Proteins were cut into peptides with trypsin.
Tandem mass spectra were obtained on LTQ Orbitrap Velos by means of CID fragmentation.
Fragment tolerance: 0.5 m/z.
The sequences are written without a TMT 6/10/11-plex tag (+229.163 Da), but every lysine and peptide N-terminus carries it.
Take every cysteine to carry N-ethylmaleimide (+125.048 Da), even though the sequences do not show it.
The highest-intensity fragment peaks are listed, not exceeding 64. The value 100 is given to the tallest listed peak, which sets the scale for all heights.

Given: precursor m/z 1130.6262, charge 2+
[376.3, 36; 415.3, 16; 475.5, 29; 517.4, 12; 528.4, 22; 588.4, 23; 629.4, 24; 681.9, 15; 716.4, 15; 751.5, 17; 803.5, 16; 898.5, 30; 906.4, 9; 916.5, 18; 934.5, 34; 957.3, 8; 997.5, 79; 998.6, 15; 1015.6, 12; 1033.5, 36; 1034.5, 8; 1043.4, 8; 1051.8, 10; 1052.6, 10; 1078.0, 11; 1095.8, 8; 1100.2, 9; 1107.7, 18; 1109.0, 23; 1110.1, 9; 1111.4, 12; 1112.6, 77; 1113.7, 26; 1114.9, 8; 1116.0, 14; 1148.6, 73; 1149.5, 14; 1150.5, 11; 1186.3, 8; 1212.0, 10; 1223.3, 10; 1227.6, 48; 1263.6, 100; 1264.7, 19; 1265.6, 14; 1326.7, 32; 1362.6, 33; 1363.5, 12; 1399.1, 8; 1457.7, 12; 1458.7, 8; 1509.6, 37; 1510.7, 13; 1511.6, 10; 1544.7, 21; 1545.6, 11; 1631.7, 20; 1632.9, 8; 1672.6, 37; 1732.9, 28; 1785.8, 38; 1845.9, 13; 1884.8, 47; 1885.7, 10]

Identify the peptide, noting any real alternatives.
GQLTSSMVDDVFYIVK
Match probability: 99%
Alternatives: none

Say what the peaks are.
1263.6 -> b10, 997.5 -> y6, 1112.6 -> y7, 1148.6 -> b9, 1227.6 -> y8, 1884.8 -> b15, 1785.8 -> b14, 1509.6 -> b12, 1672.6 -> b13, 376.3 -> y1, 1033.5 -> b8, 934.5 -> b7, 1362.6 -> b11, 1326.7 -> y9, 898.5 -> y5, 475.5 -> y2, 1732.9 -> y13, 1113.7 -> y7 13C, 629.4 -> b4, 588.4 -> y3, 528.4 -> b3, 1544.7 -> y11, 1631.7 -> y12, 1264.7 -> b10 13C, 916.5 -> b7-18, 751.5 -> y4, 803.5 -> b6, 415.3 -> b2, 716.4 -> b5, 998.6 -> y6 13C, 1149.5 -> b9 13C, 1510.7 -> b12 13C, 1845.9 -> y14, 1363.5 -> b11 13C, 1457.7 -> y10, 1015.6 -> b8-18, 1545.6 -> y11 13C, 1885.7 -> b15 13C, 906.4 -> a7, 1095.8 -> y7-17, 1034.5 -> b8 13C, 1632.9 -> y12 13C, 1458.7 -> y10 13C

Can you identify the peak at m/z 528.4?
The signal at m/z 528.4 corresponds to b3, namely the first 3 residues (GQL), charge 1+.

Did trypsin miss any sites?
It has none.